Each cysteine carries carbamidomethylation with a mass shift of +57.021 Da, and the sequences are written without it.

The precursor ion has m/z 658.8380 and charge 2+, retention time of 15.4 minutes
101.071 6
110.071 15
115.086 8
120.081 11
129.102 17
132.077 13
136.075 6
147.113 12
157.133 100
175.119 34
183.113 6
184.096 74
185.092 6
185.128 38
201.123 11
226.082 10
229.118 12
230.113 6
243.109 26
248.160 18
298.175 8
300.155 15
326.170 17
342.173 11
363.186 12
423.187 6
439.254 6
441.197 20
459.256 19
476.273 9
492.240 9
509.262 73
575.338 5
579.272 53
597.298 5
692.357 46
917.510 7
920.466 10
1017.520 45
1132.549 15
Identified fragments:
157.133 → a2+
175.119 → y1+
183.113 → internal LS-H2O
185.128 → b2+
201.123 → internal LS
229.118 → internal ID
298.175 → internal PK(succ)-CO
300.155 → b3+
326.170 → internal PK(succ)
439.254 → internal PK(succ)L
441.197 → internal DPK(succ)
492.240 → y4+
509.262 → y8++
579.272 → y5+
692.357 → y6+
920.466 → y7+
1017.520 → y8+
1132.549 → y9+
Rank 1: AIDPK(succ)LSTTDR 99%
Modified residues: succinylation on K5; Calculated mass: 1315.6620 Da; Explained intensity: 63%; Backbone bonds with an ion: 7 of 10; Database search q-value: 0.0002; Protein: Protein phosphatase 3 catalytic subunit alpha (Ppp3ca, P63328); Residues: 6-16; Taxon: Mus musculus; Neutral mass: 1315.661 Da; Residues the ladder does not order: A1-I2, T8-D10

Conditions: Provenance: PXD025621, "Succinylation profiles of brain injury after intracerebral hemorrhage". The biological material was derived from Mus musculus. The sample: strain: C57BL/6; material: brain tissue; treatment: sham (saline injection); time: 3 days after surgery; extract: succinyllysine-enriched peptides. Proteolytic enzyme: trypsin. Acquired on Q Exactive HF with HCD.